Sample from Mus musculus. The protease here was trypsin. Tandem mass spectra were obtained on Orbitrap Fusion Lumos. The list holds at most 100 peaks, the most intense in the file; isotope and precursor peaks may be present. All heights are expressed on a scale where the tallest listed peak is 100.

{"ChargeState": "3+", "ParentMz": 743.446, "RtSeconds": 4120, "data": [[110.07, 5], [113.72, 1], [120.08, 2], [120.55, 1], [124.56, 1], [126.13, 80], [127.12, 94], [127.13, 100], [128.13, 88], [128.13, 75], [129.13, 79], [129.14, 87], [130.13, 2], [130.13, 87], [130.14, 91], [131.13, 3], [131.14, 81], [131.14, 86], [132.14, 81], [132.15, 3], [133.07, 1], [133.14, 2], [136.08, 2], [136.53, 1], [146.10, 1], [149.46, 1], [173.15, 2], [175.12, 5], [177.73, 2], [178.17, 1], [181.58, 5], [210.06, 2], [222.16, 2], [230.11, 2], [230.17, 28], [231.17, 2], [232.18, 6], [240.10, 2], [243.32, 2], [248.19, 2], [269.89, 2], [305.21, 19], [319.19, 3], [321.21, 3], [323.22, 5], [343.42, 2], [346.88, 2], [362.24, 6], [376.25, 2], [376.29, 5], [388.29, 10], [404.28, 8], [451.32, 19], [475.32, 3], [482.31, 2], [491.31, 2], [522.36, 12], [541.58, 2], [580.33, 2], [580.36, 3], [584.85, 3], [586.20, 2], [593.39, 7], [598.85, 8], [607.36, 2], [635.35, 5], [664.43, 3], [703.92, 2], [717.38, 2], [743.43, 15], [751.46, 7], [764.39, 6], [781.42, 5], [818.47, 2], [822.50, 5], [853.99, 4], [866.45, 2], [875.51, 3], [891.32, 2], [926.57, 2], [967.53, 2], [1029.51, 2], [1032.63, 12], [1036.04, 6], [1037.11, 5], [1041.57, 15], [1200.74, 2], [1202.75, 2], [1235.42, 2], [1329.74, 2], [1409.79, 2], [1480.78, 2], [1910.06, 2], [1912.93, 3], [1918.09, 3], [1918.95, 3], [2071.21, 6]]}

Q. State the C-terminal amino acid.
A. That is lysine (K).

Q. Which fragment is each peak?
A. 451.32 (y1), 522.36 (y2), 593.39 (y3), 664.43 (y4), 751.46 (y5), 822.50 (y6), 1032.63 (y8), 362.24 (b1), 475.32 (b2), 635.35 (b3), 764.39 (b4), 598.85 (b5++), 703.92 (b7++), 818.47 (b10++), 853.99 (b11++), 607.36 (a3), 230.11 (int(ASA)), 305.21 (intact tag), 126.13 (tag reporter), 127.12 (tag reporter), 127.13 (tag reporter), 128.13 (tag reporter), 128.13 (tag reporter), 129.13 (tag reporter), 129.14 (tag reporter), 130.13 (tag reporter), 130.13 (tag reporter), 130.14 (tag reporter), 131.13 (tag reporter), 131.14 (tag reporter), 131.14 (tag reporter), 132.14 (tag reporter), 132.15 (tag reporter), 133.14 (tag reporter)

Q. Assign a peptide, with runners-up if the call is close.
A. [TMTpro]-GLC[Carbamidomethyl]EK[TMTpro]PLASAAAK[TMTpro]
Probability correct: 99%